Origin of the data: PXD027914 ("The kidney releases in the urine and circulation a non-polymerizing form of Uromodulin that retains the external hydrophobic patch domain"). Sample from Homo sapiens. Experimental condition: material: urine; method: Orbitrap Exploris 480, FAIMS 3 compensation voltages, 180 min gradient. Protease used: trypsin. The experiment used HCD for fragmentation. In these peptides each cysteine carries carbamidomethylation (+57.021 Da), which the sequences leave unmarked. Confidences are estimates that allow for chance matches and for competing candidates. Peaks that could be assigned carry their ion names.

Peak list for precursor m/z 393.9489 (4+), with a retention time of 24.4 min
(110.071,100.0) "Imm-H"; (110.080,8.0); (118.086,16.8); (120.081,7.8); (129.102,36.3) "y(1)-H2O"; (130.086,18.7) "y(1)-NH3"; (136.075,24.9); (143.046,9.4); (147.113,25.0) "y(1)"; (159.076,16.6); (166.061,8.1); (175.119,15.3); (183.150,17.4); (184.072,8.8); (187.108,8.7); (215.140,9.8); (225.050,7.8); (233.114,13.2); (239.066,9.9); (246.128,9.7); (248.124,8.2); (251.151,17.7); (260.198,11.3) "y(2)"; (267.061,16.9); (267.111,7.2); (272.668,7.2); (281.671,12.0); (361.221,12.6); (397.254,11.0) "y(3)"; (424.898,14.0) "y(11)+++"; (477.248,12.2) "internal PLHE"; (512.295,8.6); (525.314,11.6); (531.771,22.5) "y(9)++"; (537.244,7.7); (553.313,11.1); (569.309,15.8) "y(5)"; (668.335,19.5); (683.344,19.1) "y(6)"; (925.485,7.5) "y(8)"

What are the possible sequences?
NDAPLHEINGDHLK [0.99]

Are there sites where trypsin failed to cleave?
Zero.

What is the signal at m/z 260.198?
At m/z 260.198: y(2), corresponding to the last 2 residues (LK), charge 1+.

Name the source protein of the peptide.
Glypican-4 (GPC4, O75487), residues 45 to 58.

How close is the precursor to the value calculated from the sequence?
-1.7 ppm, based on a calculated m/z of 393.9496.